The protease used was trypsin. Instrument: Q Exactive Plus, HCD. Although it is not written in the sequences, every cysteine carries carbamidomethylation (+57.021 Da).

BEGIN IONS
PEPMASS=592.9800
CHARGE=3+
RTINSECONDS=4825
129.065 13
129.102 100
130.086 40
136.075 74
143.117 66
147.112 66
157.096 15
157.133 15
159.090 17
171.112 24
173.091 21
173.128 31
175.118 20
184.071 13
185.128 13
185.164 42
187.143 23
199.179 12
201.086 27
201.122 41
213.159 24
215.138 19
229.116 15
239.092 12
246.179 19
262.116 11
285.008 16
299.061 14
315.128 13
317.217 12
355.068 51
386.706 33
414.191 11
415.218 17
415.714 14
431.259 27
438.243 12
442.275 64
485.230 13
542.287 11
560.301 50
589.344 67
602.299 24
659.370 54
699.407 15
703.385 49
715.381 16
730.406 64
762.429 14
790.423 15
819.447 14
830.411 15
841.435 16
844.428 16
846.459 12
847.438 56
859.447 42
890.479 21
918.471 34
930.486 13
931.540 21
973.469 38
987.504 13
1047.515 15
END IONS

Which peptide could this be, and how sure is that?
1. RTALFNSGAEAVENAVK - very high

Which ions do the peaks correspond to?
147.112 is y1, 246.179 is y2, 317.217 is y3, 431.259 is y4, 560.301 is y5, 659.370 is y6, 730.406 is y7, 859.447 is y8, 930.486 is y9, 987.504 is y10, 442.275 is b4, 589.344 is b5, 703.385 is b6, 790.423 is b7, 847.438 is b8, 918.471 is b9, 1047.515 is b10, 129.102 is y1-H2O, 130.086 is y1-NH3, 542.287 is y5-H2O, 841.435 is y8-H2O, 386.706 is b7-H2O++, 830.411 is b8-NH3, 415.218 is b8-H2O++, 415.714 is b8-NH3++, 819.447 is a8, 890.479 is a9, 129.065 is internal GA, 143.117 is internal AV-CO, 157.133 is internal AL-CO, 171.112 is internal AV, 173.091 is internal TA, 185.128 is internal AL, 201.086 is internal AE, 201.122 is internal VE-CO, 229.116 is internal VE, 262.116 is internal FN, 315.128 is internal ENA

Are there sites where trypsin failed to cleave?
1 skipped, after R1.

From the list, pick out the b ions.
b4, b5, b6, b7, b8, b9 and b10.

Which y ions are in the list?
y1, y2, y3, y4, y5, y6, y7, y8, y9 and y10.

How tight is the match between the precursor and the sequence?
Theoretical m/z = 592.9795, thus error = +0.9 ppm.